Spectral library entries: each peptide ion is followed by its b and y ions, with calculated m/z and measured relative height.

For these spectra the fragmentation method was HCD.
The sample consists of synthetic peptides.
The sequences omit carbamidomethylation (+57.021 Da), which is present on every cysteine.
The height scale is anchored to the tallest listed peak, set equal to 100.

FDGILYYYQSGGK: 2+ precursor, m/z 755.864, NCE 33
147.1128 15 [y1]
204.1343 6 [y2]
261.1557 18 [y3]
263.1026 48 [b2]
320.1241 100 [b3]
348.1878 42 [y4]
433.2082 16 [b4]
476.2463 22 [y5]
639.3097 43 [y6]
802.3730 45 [y7]
965.4363 54 [y8]
1078.5204 53 [y9]
1248.6259 7 [y11]

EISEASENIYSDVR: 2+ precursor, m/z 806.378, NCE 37
175.1190 17 [y1]
243.1339 11 [b2]
274.1874 100 [y2]
330.1660 4 [b3]
389.2143 4 [y3]
459.2086 3 [b4]
476.2463 10 [y4]
530.2457 1 [b5]
617.2777 1 [b6]
639.3097 27 [y5]
685.3151 1 [y12^2]
746.3203 1 [b7]
752.3937 10 [y6]
860.3632 1 [b8]
866.4366 20 [y7]
973.4473 1 [b9]
995.4792 12 [y8]
1082.5112 31 [y9]
1136.5106 2 [b10]
1153.5483 22 [y10]
1282.5909 6 [y11]
1369.6230 20 [y12]

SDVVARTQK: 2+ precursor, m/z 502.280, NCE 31
147.1128 13 [y1]
203.0663 31 [b2]
275.1714 1 [y2]
302.1347 45 [b3]
351.7165 13 [y6^2]
376.2191 4 [y3]
401.2031 3 [b4]
401.2507 38 [y7^2]
458.7642 13 [y8^2]
472.2402 1 [b5]
532.3202 12 [y4]
603.3573 79 [y5]
628.3413 5 [b6]
702.4257 100 [y6]
729.3890 5 [b7]
801.4941 27 [y7]
857.4476 11 [b8]
916.5211 3 [y8]

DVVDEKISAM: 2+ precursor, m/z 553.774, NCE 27
150.0583 29 [y1]
215.1026 100 [b2]
221.0954 10 [y2]
308.1275 4 [y3]
314.1711 14 [b3]
421.2115 2 [y4]
429.1980 3 [b4]
446.7259 23 [y8^2]
549.3065 12 [y5]
558.2406 4 [b5]
678.3491 26 [y6]
686.3356 2 [b6]
793.3760 82 [y7]
799.4196 8 [b7]
886.4517 8 [b8]
892.4445 93 [y8]
957.4888 8 [b9]

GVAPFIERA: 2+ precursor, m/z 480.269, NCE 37
157.0972 63 [b2]
228.1343 9 [b3]
246.1561 12 [y2]
318.1792 1 [y5^2]
325.1870 1 [b4]
366.7056 51 [y6^2]
375.1987 19 [y3]
402.2242 1 [y7^2]
435.7452 1 [b8^2]
472.2554 1 [b5]
488.2827 71 [y4]
635.3511 100 [y5]
714.3821 2 [b7]
732.4039 82 [y6]
803.4410 18 [y7]

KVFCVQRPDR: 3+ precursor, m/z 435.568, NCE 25
175.1190 7 [y1]
228.1707 3 [b2]
272.1535 1 [y4^2]
336.1828 1 [y5^2]
375.2391 1 [b3]
385.7170 1 [y6^2]
387.1987 2 [y3]
459.7525 1 [b7^2]
465.7323 6 [y7^2]
535.2697 1 [b4]
539.2665 100 [y8^2]
565.7924 4 [b9^2]
588.8008 89 [y9^2]

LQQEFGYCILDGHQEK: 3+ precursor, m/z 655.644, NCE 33
147.1128 23 [y1]
242.1499 62 [b2]
276.1554 6 [y2]
299.6508 4 [y5^2]
357.1643 8 [y6^2]
370.2085 8 [b3]
404.2140 13 [y3]
413.7063 9 [y7^2]
499.2511 6 [b4]
541.2729 9 [y4]
550.2637 13 [y9^2]
598.2944 36 [y5]
631.7953 3 [y10^2]
660.3061 10 [y11^2]
703.3409 9 [b6]
713.3213 59 [y6]
733.8403 12 [y12^2]
826.4053 100 [y7]
845.3881 4 [b14^2]
862.3909 6 [y14^2]
939.4894 25 [y8]
1099.5200 19 [y9]
1262.5834 3 [y10]
1319.6049 8 [y11]
1466.6732 5 [y12]

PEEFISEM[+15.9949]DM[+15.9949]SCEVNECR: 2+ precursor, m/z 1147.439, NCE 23
175.1190 16 [y1]
335.1496 56 [y2]
356.1452 23 [b3]
464.1922 19 [y3]
503.2137 57 [b4]
578.2351 90 [y4]
616.2977 100 [b5]
677.3035 26 [y5]
703.3297 45 [b6]
832.3723 22 [b7]
969.8705 19 [y15^2]
1053.4088 22 [y8]
1094.4347 40 [b9]
1315.4712 21 [y10]
1678.5812 23 [y13]